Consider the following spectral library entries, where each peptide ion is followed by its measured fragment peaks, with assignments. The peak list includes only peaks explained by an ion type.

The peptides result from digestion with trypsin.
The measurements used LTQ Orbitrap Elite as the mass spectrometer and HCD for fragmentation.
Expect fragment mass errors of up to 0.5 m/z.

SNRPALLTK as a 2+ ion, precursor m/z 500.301
mz 129.11; intensity 55; id y1-H2O / mz 147.15; intensity 71; id y1
mz 230.17; intensity 22; id y2-H2O / mz 248.18; intensity 69; id y2
mz 358.19; intensity 24; id b3 / mz 361.26; intensity 17; id y3
mz 491.46; intensity 84; id precursor-H2O 2+ / mz 526.32; intensity 10; id b5
mz 639.46; intensity 64; id b6 / mz 640.38; intensity 20; id b6 isotope
mz 642.47; intensity 15; id y6 / mz 752.47; intensity 100; id b7
mz 753.48; intensity 31; id b7 isotope / mz 835.54; intensity 13; id b8-H2O
mz 836.57; intensity 8; id b8-H2O isotope / mz 853.53; intensity 49; id b8
mz 854.53; intensity 20; id b8 isotope
Chance of being right: 99%

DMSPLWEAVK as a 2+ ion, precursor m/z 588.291
mz 147.13; intensity 18; id y1 / mz 219.06; intensity 100; id a2
mz 246.22; intensity 7; id y2 / mz 247.12; intensity 57; id b2
mz 306.13; intensity 6; id a3 / mz 316.18; intensity 10; id b3-H2O
mz 317.22; intensity 10; id y3 / mz 334.10; intensity 19; id b3
mz 373.31; intensity 4; id y6 2+ / mz 421.87; intensity 73; id y7 2+
mz 446.33; intensity 12; id y4 / mz 447.34; intensity 4; id y4 isotope
mz 456.35; intensity 30; id y8-H2O 2+ / mz 465.49; intensity 36; id y8 2+
mz 526.31; intensity 9; id b5-H2O / mz 632.36; intensity 35; id y5
mz 633.31; intensity 12; id y5 isotope / mz 727.37; intensity 4; id y6-H2O
mz 745.49; intensity 24; id y6 / mz 746.51; intensity 5; id y6 isotope
mz 842.53; intensity 94; id y7 / mz 843.53; intensity 41; id y7 isotope
mz 929.58; intensity 63; id y8 / mz 930.55; intensity 33; id y8 isotope
Chance of being right: 99%

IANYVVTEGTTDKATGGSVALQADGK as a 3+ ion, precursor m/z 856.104
mz 157.08; intensity 7; id a2 / mz 185.14; intensity 11; id b2
mz 204.13; intensity 10; id y2 / mz 299.19; intensity 17; id b3
mz 319.14; intensity 6; id y3 / mz 390.18; intensity 6; id y4
mz 434.29; intensity 12; id a4 / mz 462.28; intensity 9; id b4
mz 518.28; intensity 6; id y5 / mz 533.32; intensity 4; id a5
mz 561.38; intensity 14; id b5 / mz 631.34; intensity 9; id y6
mz 632.46; intensity 4; id y6 isotope / mz 660.42; intensity 4; id b6
mz 702.40; intensity 12; id y7 / mz 703.34; intensity 5; id y7 isotope
mz 801.45; intensity 4; id y8 / mz 810.61; intensity 6; id y17 2+
mz 839.07; intensity 26; id y18 2+ / mz 903.73; intensity 12; id y19 2+
mz 954.23; intensity 52; id y20 2+ / mz 994.76; intensity 10; id y21-H2O 2+
mz 1003.76; intensity 100; id y21 2+ / mz 1053.27; intensity 52; id y22 2+
mz 1103.62; intensity 7; id y12 / mz 1104.62; intensity 5; id y12 isotope
mz 1134.86; intensity 22; id y23 2+ / mz 1174.72; intensity 6; id y13
mz 1191.89; intensity 25; id y24 2+ / mz 1227.37; intensity 16; id y25 2+
Chance of being right: 99%

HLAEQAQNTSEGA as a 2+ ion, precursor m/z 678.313
mz 147.01; intensity 56; id y2 / mz 223.11; intensity 25; id a2
mz 251.24; intensity 69; id b2 / mz 304.21; intensity 20; id b3-H2O
mz 363.20; intensity 16; id y4 / mz 446.88; intensity 43; id b8 2+
mz 451.23; intensity 35; id b4 / mz 464.10; intensity 16; id y5
mz 497.42; intensity 100; id b9 2+ / mz 579.33; intensity 64; id b5
mz 580.24; intensity 16; id b5 isotope / mz 633.40; intensity 26; id b6-NH3
mz 650.36; intensity 74; id b6 / mz 651.32; intensity 26; id b6 isotope
mz 778.47; intensity 77; id b7 / mz 779.42; intensity 26; id b7 isotope
mz 892.49; intensity 63; id b8 / mz 893.52; intensity 28; id b8 isotope
mz 993.59; intensity 18; id b9 / mz 1062.51; intensity 19; id b10-H2O
Chance of being right: 99%

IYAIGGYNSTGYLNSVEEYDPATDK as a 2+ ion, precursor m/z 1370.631
mz 277.14; intensity 29; id b2 / mz 348.26; intensity 42; id b3
mz 363.15; intensity 13; id y3 / mz 434.19; intensity 9; id y4
mz 531.32; intensity 100; id y5 / mz 809.40; intensity 24; id y7
mz 835.48; intensity 8; id b8-NH3 / mz 922.58; intensity 21; id b9-NH3
mz 1002.06; intensity 15; id y18 2+ / mz 1067.57; intensity 20; id y9
mz 1235.53; intensity 17; id y11-H2O / mz 1253.60; intensity 20; id y11
mz 1367.67; intensity 34; id y12 / mz 1480.75; intensity 16; id y13
mz 1801.77; intensity 13; id y16
Chance of being right: 99%

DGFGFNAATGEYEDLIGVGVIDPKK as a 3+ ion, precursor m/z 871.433
mz 275.21; intensity 18; id y2 / mz 372.24; intensity 74; id y3
mz 377.06; intensity 17; id b4 / mz 487.31; intensity 26; id y4
mz 638.39; intensity 15; id b6 / mz 692.22; intensity 19; id y13 2+ or b7-NH3
mz 709.33; intensity 22; id b7 / mz 756.49; intensity 68; id y7
mz 757.63; intensity 20; id y7 isotope / mz 814.37; intensity 22; id y23 3+
mz 855.54; intensity 31; id y8 / mz 912.63; intensity 99; id y9
mz 913.58; intensity 43; id y9 isotope / mz 917.26; intensity 53; id y17 2+
mz 952.72; intensity 100; id y18 2+ / mz 988.26; intensity 48; id y19 2+
mz 1025.71; intensity 24; id y10 / mz 1026.63; intensity 13; id y10 isotope
mz 1147.37; intensity 99; id y22 2+ / mz 1474.71; intensity 13; id b14
Chance of being right: 99%